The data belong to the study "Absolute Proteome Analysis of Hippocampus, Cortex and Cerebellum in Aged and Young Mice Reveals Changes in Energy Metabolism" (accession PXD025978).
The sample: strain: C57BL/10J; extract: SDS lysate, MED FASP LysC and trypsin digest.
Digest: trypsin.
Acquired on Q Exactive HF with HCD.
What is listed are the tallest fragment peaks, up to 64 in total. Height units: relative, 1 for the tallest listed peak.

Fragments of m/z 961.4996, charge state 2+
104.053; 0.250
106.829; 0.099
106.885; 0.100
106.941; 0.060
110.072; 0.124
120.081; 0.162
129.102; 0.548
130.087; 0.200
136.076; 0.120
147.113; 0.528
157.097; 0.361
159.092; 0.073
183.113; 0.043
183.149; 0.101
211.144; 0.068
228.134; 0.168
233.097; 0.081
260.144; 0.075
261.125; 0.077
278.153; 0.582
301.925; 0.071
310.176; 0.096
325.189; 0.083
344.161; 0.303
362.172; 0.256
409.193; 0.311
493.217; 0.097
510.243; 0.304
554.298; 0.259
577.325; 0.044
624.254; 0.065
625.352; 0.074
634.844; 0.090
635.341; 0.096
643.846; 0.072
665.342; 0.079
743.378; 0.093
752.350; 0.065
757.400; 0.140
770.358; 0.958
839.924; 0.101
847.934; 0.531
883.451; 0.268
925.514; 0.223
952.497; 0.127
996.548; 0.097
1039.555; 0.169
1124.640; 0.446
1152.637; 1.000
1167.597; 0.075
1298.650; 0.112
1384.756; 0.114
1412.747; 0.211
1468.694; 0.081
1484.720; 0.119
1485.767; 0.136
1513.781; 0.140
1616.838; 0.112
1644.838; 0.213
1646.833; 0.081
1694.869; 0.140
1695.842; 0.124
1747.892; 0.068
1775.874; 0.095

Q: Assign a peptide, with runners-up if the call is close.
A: GVAPLWMRQIPYTMMK
Conf.: secure

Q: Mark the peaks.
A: 104.053 immonium M, 129.102 a2, 130.087 y1-17, 136.076 immonium Y, 147.113 y1, 157.097 b2, 159.092 immonium W, 183.149 int. PL-28, 211.144 int. PL, 228.134 b3, 233.097 int. TM, 260.144 y2-18, 261.125 y2-17, 278.153 y2, 325.189 b4, 344.161 int. PYT-18, 362.172 int. PYT, 409.193 y3, 493.217 y4-17, 510.243 y4, 624.254 int. PYTMM, 625.352 b11^2, 752.350 y6-18, 757.400 b13^2, 770.358 y6, 847.934 y13^2, 883.451 y7, 952.497 precursor-18^2, 1039.555 b9, 1124.640 a10, 1152.637 b10, 1167.597 y9, 1298.650 y10, 1384.756 a12, 1412.747 b12, 1484.720 y11, 1513.781 b13, 1616.838 a14, 1644.838 b14, 1694.869 y13, 1747.892 y14-18, 1775.874 b15

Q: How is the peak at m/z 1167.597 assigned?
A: m/z 1167.597 is assigned as y9, that is, the last 9 residues (RQIPYTMMK), charge 1+.

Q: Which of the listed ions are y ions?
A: y1, y2, y3, y4, y6, y7, y9, y10, y11 and y13.

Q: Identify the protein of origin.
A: Solute carrier family 25 member 3 (Slc25a3, Q8VEM8), residues 214 to 229.